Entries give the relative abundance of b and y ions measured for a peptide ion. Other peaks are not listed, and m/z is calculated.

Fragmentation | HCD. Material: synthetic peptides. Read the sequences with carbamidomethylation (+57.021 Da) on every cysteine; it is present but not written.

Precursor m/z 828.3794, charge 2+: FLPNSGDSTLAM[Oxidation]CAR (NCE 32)
mz 175.119 intens 0.070 "y1"
mz 246.156 intens 0.040 "y2"
mz 261.160 intens 0.070 "b2"
mz 406.187 intens 0.110 "y3"
mz 553.222 intens 0.120 "y4"
mz 592.755 intens 0.020 "y11^2"
mz 624.259 intens 0.300 "y5"
mz 649.777 intens 0.040 "y12^2"
mz 698.303 intens 1.000 "y13^2"
mz 737.343 intens 0.190 "y6"
mz 754.845 intens 0.040 "y14^2"
mz 838.391 intens 0.150 "y7"
mz 925.423 intens 0.290 "y8"
mz 1040.450 intens 0.120 "y9"
mz 1097.471 intens 0.210 "y10"
mz 1184.503 intens 0.340 "y11"
mz 1298.546 intens 0.170 "y12"
mz 1395.599 intens 0.200 "y13"

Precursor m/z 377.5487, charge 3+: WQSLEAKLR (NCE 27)
mz 175.119 intens 0.265 "y1"
mz 208.653 intens 0.059 "y3^2"
mz 244.171 intens 0.588 "y4^2"
mz 288.203 intens 0.618 "y2"
mz 308.692 intens 0.118 "y5^2"
mz 315.145 intens 0.088 "b2"
mz 365.235 intens 0.235 "y6^2"
mz 408.751 intens 0.559 "y7^2"
mz 416.298 intens 0.500 "y3"
mz 472.780 intens 0.206 "y8^2"
mz 487.335 intens 1.000 "y4"
mz 616.378 intens 0.794 "y5"
mz 729.462 intens 0.206 "y6"
mz 816.494 intens 0.088 "y7"

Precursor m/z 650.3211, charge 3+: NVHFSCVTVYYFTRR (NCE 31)
mz 175.119 intens 0.100 "y1"
mz 214.119 intens 0.040 "b2"
mz 351.178 intens 0.170 "b3"
mz 371.703 intens 0.010 "y5^2"
mz 453.235 intens 0.030 "y6^2"
mz 498.246 intens 0.030 "b4"
mz 502.769 intens 0.010 "y7^2"
mz 553.293 intens 0.020 "y8^2"
mz 602.827 intens 0.020 "y9^2"
mz 682.843 intens 0.070 "y10^2"
mz 726.359 intens 0.580 "y11^2"
mz 742.399 intens 0.020 "y5"
mz 799.893 intens 1.000 "y12^2"
mz 868.422 intens 0.620 "y13^2"
mz 905.463 intens 0.030 "y6"
mz 1044.493 intens 0.010 "b9"

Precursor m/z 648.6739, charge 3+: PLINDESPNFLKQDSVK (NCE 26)
mz 147.113 intens 0.173 "y1"
mz 211.144 intens 0.558 "b2"
mz 324.228 intens 0.115 "b3"
mz 333.213 intens 0.077 "y3"
mz 438.271 intens 0.019 "b4"
mz 553.298 intens 0.077 "b5"
mz 576.299 intens 0.077 "y5"
mz 588.325 intens 0.135 "y10^2"
mz 631.841 intens 0.135 "y11^2"
mz 696.362 intens 0.154 "y12^2"
mz 704.394 intens 0.115 "y6"
mz 753.875 intens 0.212 "y13^2"
mz 806.404 intens 0.096 "b14^2"
mz 810.897 intens 0.769 "y14^2"
mz 817.478 intens 0.096 "y7"
mz 867.439 intens 1.000 "y15^2"
mz 923.981 intens 0.269 "y16^2"
mz 980.468 intens 0.038 "b9"
mz 1175.642 intens 0.135 "y10"
mz 1262.674 intens 0.019 "y11"

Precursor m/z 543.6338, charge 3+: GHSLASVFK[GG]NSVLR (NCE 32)
mz 175.119 intens 0.230 "y1"
mz 195.088 intens 0.390 "b2"
mz 282.120 intens 0.100 "b3"
mz 288.203 intens 0.140 "y2"
mz 387.271 intens 0.100 "y3"
mz 415.746 intens 0.100 "y6^2"
mz 466.241 intens 0.140 "b5"
mz 474.303 intens 0.300 "y4"
mz 489.280 intens 0.170 "y7^2"
mz 553.273 intens 0.200 "b6"
mz 588.346 intens 1.000 "y5"
mz 652.341 intens 0.180 "b7"
mz 799.410 intens 0.160 "b8"
mz 830.484 intens 0.300 "y6"
mz 977.553 intens 0.300 "y7"

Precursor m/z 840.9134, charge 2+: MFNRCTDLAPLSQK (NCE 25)
mz 147.113 intens 0.070 "y1"
mz 275.171 intens 0.090 "y2"
mz 362.203 intens 0.250 "y3"
mz 475.287 intens 0.020 "y4"
mz 549.260 intens 0.030 "b4"
mz 555.247 intens 0.040 "b9^2"
mz 572.340 intens 0.750 "y5"
mz 603.773 intens 0.050 "b10^2"
mz 643.377 intens 0.160 "y6"
mz 703.831 intens 0.040 "b12^2"
mz 756.461 intens 0.240 "y7"
mz 775.393 intens 0.030 "y13^2"
mz 810.339 intens 0.040 "b6"
mz 871.488 intens 0.020 "y8"
mz 925.365 intens 0.330 "b7"
mz 1038.450 intens 0.200 "b8"
mz 1109.487 intens 1.000 "b9"
mz 1132.567 intens 0.030 "y10"
mz 1319.624 intens 0.230 "b11"
mz 1406.656 intens 0.140 "b12"
mz 1534.714 intens 0.100 "b13"

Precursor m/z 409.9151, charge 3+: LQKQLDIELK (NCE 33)
mz 147.113 intens 1.000 "y1"
mz 242.150 intens 0.190 "b2"
mz 260.197 intens 0.680 "y2"
mz 370.245 intens 0.050 "b3"
mz 389.239 intens 0.250 "y3"
mz 493.798 intens 0.120 "y8^2"
mz 498.303 intens 0.160 "b4"
mz 502.324 intens 0.290 "y4"
mz 617.350 intens 0.340 "y5"
mz 726.414 intens 0.090 "b6"
mz 730.435 intens 0.290 "y6"
mz 858.493 intens 0.160 "y7"